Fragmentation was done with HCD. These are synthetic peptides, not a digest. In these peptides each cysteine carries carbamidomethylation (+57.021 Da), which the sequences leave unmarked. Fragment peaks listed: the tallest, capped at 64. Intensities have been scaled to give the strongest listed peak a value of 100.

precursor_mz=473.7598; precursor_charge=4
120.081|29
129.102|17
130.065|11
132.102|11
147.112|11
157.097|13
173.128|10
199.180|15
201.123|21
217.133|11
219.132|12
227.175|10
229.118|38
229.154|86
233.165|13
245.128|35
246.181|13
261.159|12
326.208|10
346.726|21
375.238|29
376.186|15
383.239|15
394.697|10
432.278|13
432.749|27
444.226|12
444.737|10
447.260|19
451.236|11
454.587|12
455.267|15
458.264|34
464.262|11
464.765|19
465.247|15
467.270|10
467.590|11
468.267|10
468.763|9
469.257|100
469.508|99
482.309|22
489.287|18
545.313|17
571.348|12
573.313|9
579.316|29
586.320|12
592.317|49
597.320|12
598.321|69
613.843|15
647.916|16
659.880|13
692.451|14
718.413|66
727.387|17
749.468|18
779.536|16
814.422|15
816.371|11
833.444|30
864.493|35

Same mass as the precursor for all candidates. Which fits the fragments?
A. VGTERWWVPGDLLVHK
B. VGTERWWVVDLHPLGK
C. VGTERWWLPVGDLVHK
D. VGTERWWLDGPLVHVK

D = VGTERWWLDGPLVHVK. Matched b and y ions: 7 for A, 5 for B, 8 for C and 14 for D.

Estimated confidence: 99%
Peak assignments: {"a2": 129.102, "y1": 147.112, "b2": 157.097, "internal-LD-CO": 201.123, "internal-LD": 229.118, "y2-NH3": 229.154, "y2": 246.181, "y6²⁺": 346.726, "y7²⁺": 375.238, "y3": 383.239, "y8²⁺": 432.749, "parent-H2O⁴⁺": 469.257, "parent-NH3⁴⁺": 469.508, "y4": 482.309, "y9²⁺": 489.287, "y14³⁺": 579.316, "y15³⁺": 598.321, "y6": 692.451, "y7": 749.468, "y8": 864.493}